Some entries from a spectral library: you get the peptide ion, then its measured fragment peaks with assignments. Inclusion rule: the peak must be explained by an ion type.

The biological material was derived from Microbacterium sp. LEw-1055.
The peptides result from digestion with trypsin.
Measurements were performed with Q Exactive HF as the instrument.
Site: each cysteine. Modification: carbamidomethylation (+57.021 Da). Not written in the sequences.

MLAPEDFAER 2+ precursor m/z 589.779
86.097 286 L/I immonium
104.053 223 M immonium
120.081 98 F immonium
175.118 175 y1
217.137 999 a2
245.131 345 b2
316.169 88 b3
522.260 152 y4
637.293 111 y5
766.337 95 y6
863.385 328 y7
934.428 100 y8
Probability: 99%